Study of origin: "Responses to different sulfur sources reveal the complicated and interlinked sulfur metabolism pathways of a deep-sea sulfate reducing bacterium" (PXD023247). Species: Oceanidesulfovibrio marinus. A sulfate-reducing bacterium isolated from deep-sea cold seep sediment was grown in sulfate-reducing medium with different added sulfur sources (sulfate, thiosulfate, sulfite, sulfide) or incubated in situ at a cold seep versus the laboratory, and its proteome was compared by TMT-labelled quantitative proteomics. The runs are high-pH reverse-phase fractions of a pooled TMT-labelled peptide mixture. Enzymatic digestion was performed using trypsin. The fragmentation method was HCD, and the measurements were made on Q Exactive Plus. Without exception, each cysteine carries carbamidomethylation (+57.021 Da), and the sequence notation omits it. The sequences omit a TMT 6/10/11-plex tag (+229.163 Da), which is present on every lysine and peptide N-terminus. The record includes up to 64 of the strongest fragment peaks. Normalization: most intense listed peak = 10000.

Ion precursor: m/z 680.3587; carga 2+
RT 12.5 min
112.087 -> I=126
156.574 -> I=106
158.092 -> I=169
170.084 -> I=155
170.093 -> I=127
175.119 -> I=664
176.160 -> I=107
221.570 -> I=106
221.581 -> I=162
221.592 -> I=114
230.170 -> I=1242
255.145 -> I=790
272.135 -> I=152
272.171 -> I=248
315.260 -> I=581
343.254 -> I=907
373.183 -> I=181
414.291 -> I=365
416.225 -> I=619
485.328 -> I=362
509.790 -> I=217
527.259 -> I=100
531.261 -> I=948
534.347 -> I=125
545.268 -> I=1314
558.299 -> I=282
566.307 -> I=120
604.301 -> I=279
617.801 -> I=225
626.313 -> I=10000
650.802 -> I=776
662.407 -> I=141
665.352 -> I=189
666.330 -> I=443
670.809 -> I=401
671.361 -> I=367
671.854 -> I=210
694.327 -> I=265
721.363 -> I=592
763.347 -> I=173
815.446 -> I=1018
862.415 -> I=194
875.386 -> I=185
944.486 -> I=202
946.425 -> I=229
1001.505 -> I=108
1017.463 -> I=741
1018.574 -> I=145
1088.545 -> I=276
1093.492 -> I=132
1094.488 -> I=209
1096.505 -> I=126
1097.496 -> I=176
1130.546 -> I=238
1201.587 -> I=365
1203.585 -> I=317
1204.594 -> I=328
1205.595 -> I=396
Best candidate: IAASQDEGSPR (99%)
Mods: only the fixed ones
Theoretical neutral mass: 1358.6993 Da
Precursor error: +2.6 ppm
Intensity explained: 34%
Bond coverage: 8 of 10
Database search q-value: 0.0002
Measured neutral mass: 1358.703 Da
Explained peaks:
* 545.268 = y5
* 230.170 = tag ion
* 815.446 = b6
* 343.254 = b1
* 255.145 = y2-17
* 1017.463 = y10
* 175.119 = y1
* 416.225 = y4
* 315.260 = a1
* 414.291 = b2
* 485.328 = b3
* 1088.545 = b9
* 272.171 = y2
* 946.425 = y9
* 944.486 = b7
* 875.386 = y8
* 158.092 = y1-17
* 112.087 = immonium R-17
* 1001.505 = b8
* 527.259 = y5-18